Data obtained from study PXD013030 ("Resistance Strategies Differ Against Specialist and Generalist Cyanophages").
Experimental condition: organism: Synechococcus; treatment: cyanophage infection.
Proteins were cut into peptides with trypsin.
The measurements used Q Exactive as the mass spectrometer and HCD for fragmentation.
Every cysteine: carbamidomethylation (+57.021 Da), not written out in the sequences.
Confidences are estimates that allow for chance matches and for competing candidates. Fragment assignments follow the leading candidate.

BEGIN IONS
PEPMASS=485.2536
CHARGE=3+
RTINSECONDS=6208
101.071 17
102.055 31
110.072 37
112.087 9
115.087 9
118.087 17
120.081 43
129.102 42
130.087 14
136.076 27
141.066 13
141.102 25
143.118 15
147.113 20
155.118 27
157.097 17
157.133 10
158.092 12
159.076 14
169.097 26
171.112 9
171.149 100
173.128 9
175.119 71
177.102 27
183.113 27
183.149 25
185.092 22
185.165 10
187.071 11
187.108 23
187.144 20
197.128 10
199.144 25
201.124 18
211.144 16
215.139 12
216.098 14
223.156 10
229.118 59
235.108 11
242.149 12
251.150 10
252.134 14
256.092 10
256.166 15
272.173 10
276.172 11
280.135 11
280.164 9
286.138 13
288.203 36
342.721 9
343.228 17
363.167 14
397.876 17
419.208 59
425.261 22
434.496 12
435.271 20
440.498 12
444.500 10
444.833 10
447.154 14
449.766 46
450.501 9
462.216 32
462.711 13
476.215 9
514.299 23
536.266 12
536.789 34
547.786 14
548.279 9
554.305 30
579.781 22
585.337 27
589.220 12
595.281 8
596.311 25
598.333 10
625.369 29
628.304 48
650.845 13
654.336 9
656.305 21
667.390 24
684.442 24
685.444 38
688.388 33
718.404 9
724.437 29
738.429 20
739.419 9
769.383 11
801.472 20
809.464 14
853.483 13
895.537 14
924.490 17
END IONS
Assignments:
| m/z | ion |
|---|---|
| 175.12 | y1 |
| 288.20 | y2 |
| 425.26 | y3 |
| 554.31 | y4 |
| 667.39 | y5 |
| 738.43 | y6 |
| 809.46 | y7 |
| 924.49 | y8 |
| 536.27 | y9(2+) |
| 579.78 | y10(2+) |
| 628.30 | y11(2+) |
| 419.21 | y11(3+) |
| 199.14 | b2 |
| 158.09 | y1-NH3 |
| 547.79 | y10-CH4SO(2+) |
| 596.31 | y11-CH4SO(2+) |
| 171.15 | a2 |
| 256.17 | int. AAL |
| 447.15 | int. PSM(ox)D |
| 102.06 | immonium E |
| 110.07 | immonium H |
| 112.09 | immonium R-NH3 |
Matches: {"VVPSM(ox)DAALEHIR": "confident, 99%"}
Modifications: oxidation on M5
Molecular formula: C62H104N18O20S
Mass error: -0.4 ppm
Explained intensity: 32%
Bonds covered: 11 of 12
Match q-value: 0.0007
Neutral mass: 1452.739 Da